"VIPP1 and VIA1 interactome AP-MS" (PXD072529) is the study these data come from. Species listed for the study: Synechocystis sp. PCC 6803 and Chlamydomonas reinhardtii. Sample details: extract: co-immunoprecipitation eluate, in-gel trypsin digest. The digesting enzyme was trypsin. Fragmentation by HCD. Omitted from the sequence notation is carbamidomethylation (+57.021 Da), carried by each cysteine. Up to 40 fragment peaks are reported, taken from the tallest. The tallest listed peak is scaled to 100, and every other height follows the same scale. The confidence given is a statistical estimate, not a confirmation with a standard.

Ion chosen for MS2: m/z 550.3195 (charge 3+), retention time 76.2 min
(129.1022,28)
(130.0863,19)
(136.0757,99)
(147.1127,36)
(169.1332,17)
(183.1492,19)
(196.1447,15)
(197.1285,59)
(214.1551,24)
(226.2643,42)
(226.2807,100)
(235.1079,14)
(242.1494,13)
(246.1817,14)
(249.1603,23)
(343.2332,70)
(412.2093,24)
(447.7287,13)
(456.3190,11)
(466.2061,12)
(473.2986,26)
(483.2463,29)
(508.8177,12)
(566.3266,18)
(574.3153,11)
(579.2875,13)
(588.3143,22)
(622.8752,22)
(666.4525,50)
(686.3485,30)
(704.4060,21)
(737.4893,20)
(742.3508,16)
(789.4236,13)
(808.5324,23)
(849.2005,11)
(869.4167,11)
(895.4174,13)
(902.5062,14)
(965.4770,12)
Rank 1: QLYLDAHAAPILPVK
Match confidence: near certain, 99%
Calculated monoisotopic mass: 1647.9348 Da
Intensity explained: 70%
Cleavages seen: 12 of 14
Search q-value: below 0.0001
Interpreted peaks:
(129.1022,28) = y1-H2O
(130.0863,19) = y1-NH3
(136.0757,99) = imm. Y
(147.1127,36) = y1
(169.1332,17) = int(PV-CO)
(183.1492,19) = ?
(196.1447,15) = ?
(197.1285,59) = int(PV)
(214.1551,24) = a2
(226.2643,42) = ?
(226.2807,100) = ?
(235.1079,14) = ?
(242.1494,13) = b2
(246.1817,14) = y2
(249.1603,23) = ?
(343.2332,70) = y3
(412.2093,24) = b7-H2O^2+
(447.7287,13) = b8-H2O^2+
(456.3190,11) = y4
(466.2061,12) = ?
(473.2986,26) = y9^2+
(483.2463,29) = b9-H2O^2+
(508.8177,12) = y10^2+
(566.3266,18) = y11^2+
(574.3153,11) = ?
(579.2875,13) = ?
(588.3143,22) = b11-H2O^2+
(622.8752,22) = y12^2+
(666.4525,50) = y6
(686.3485,30) = b6-H2O
(704.4060,21) = y13^2+
(737.4893,20) = y7
(742.3508,16) = ?
(789.4236,13) = ?
(808.5324,23) = y8
(849.2005,11) = ?
(869.4167,11) = ?
(895.4174,13) = b8-NH3
(902.5062,14) = ?
(965.4770,12) = b9-H2O